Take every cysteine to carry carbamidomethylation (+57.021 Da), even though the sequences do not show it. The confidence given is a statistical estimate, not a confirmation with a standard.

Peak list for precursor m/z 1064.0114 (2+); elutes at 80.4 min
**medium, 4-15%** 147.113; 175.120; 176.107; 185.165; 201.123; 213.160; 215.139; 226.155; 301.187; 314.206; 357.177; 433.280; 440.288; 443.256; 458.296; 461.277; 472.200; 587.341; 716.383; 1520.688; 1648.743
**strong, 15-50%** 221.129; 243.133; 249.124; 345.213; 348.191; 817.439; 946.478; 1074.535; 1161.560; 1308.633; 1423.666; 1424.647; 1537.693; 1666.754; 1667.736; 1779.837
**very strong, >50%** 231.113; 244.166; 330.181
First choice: FTVLENDFSQETEELTPK (confidence 99%)
Molecular formula: C94H143N21O35; Intensity explained: 89%; Bond coverage: 16 of 17; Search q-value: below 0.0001; Protein match: Long-chain-fatty-acid--CoA ligase (MXAN_2959, Q1D855); Residues: 576-593; Precursor neutral mass: 2126.008 Da; Order not shown by the fragments: F1-T2
Matched peaks:
  147.11 y1 +K
  244.17 y2 +P
  345.21 y3 +T
  458.30 y4 +L
  587.34 y5 +E
  716.38 y6 +E
  817.44 y7 +T
  946.48 y8 +E
  1074.54 y9 +Q
  1161.56 y10 +S
  1308.63 y11 +F
  1423.67 y12 +D
  1537.69 y13 +N
  1666.75 y14 +E
  1779.84 y15 +L
  249.12 b2 +FT
  348.19 b3 +V
  461.28 b4 +L
  226.16 y2-H2O
  440.29 y4-H2O
  1520.69 y13-NH3
  1648.74 y14-H2O
  231.11 b2-H2O
  330.18 b3-H2O
  221.13 a2
  433.28 a4
  185.17 internal VL-CO
  201.12 internal TV
  213.16 internal VL
  215.14 internal LT
  243.13 internal LE
  314.21 internal TVL
  357.18 internal LEN

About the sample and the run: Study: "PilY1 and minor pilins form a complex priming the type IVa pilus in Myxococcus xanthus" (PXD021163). This one is from Myxococcus xanthus DK 1622. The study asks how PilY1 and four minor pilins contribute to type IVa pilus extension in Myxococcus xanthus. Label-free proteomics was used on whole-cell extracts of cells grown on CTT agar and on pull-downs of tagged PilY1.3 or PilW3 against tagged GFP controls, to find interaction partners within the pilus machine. Sample details: strain: DK1622 derivative. Digestion protease: trypsin. Which instrument? Q Exactive.